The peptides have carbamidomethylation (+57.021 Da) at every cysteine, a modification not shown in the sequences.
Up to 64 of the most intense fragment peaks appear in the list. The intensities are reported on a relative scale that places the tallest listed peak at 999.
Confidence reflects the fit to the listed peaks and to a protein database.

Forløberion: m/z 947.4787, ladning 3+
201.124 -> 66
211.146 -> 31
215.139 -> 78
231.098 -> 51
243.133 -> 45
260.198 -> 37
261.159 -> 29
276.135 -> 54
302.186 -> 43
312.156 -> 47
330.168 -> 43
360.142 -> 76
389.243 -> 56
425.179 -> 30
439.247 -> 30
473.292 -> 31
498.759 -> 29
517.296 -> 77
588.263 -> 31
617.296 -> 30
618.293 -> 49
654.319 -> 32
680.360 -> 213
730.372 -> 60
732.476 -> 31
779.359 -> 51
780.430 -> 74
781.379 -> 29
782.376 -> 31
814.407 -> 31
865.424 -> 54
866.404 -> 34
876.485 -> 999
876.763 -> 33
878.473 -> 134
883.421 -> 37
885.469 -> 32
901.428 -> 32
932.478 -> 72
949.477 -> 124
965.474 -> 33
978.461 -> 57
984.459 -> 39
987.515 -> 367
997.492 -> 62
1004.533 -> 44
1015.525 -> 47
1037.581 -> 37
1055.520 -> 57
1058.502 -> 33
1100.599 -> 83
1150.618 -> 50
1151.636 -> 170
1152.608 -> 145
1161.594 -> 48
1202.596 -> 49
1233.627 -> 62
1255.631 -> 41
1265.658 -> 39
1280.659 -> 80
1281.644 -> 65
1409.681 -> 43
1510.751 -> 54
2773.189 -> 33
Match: LSENNIQTIFAVTEEFQPVYQELK (prob. 90%)
Elemental formula: C129H198N30O42; Precursor mass error: -4.8 ppm; Matched intensity: 54%; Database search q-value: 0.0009; Protein: Integrin beta (itgb1b, Q3YAA0); Residues: 322-345; Neutral mass: 2839.414 Da; Residues the ladder does not order: L1-S2, N4-V12, E15-F16, P18-V19, L23-K24
Peaks accounted for:
876.49: y7
987.52: y8-NH3
680.36: y5
1280.66: y10
215.14: int. TI
517.30: y4
360.14: int. TEE
201.12: b2
389.24: y3
276.14: int. FQ
1510.75: y12
231.10: int. TE
312.16: b3-H2O
243.13: int. EL
1004.53: y8
1409.68: y11
330.17: b3
260.20: y2
883.42: b8-NH3
654.32: b6-NH3
782.38: b7-NH3
617.30: int. PVYQE
781.38: b7-H2O
261.16: int. IF

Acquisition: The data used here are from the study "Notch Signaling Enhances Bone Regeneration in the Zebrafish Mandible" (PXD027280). Taxon: Danio rerio. The sample: material: regenerating mandible tissue. Protein cleavage by trypsin. MS used: Q Exactive HF. Processing: isotope clusters collapsed and converted to charge 1; other peaks left as measured.